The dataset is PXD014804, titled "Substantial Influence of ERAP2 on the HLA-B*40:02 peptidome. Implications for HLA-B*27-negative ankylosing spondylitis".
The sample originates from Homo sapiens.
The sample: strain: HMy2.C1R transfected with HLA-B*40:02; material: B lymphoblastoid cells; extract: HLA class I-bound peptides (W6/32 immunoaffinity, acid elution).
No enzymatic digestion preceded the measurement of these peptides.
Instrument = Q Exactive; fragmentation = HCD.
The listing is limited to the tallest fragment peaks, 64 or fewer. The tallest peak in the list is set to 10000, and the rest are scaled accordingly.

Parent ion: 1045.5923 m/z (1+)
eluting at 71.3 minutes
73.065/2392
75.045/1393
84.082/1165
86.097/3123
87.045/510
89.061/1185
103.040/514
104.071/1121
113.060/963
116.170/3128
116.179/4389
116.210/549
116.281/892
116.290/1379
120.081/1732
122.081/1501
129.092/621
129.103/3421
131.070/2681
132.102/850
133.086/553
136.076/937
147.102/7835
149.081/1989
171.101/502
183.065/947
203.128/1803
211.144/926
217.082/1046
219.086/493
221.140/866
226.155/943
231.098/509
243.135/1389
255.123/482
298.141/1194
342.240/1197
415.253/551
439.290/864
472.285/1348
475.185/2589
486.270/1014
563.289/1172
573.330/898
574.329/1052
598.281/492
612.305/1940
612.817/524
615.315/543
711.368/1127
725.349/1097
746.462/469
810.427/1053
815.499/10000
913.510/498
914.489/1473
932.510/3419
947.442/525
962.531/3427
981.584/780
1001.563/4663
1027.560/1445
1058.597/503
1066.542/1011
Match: TEVRELVSL
Estimated confidence: very strong, 98%
PTMs: none; Error: +3.3 ppm; Share of listed intensity explained: 21%; Bonds covered: 4 of 8; Protein match: Cytoskeleton-associated protein 4 (CKAP4, Q07065); Location: 323-331
Peak assignments:
  132.102 y1
  815.499 y7
  231.098 b2
  486.270 b4
  615.315 b5
  914.489 b8
  598.281 b5-NH3
  711.368 b6-NH3
  810.427 b7-NH3
  1027.560 precursor-H2O
  86.097 imm(L/I)